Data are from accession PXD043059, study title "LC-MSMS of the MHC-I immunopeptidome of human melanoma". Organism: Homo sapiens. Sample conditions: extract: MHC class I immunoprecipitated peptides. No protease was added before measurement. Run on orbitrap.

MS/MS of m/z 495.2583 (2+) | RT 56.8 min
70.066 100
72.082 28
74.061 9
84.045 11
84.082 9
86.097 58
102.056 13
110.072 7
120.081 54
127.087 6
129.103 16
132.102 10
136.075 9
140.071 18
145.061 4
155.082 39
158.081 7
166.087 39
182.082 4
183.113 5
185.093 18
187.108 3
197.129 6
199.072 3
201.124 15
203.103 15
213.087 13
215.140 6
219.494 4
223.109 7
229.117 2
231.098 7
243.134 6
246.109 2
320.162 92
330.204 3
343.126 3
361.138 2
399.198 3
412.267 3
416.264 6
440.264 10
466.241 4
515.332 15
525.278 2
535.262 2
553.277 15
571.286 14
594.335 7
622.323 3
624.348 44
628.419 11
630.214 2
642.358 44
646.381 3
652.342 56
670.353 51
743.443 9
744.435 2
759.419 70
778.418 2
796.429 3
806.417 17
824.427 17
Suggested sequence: ETPRSVPGF (prob. 99%)
Calculated monoisotopic mass: 988.4978 Da | Error: +4.3 ppm | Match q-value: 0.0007 | Taxon: Homo sapiens | Precursor neutral mass: 988.502 Da
Peak identities: 70.07 P immonium, 72.08 V immonium, 74.06 T immonium, 84.05 E-H2O immonium, 102.06 a1, 120.08 F immonium, 127.09 int PG-CO, 155.08 int PG, 166.09 y1, 187.11 int SV, 197.13 int VP, 203.10 a2, 213.09 b2-H2O, 223.11 y2, 231.10 b2, 320.16 y3, 440.26 int PRSV, 466.24 b4-H2O, 553.28 b5-H2O, 571.29 b5, 594.34 int PRSVPG, 642.36 a6, 652.34 b6-H2O, 670.35 b6, 759.42 y7, 796.43 a8, 806.42 b8-H2O, 824.43 b8
Probably mixed in: SGTDIVRQI, charge 2, m/z 494.78; its peaks: 132.10 y1, 145.06 b2, 246.11 b3, 361.14 b4, 416.26 y3, 515.33 y4, 628.42 y5, 743.44 y6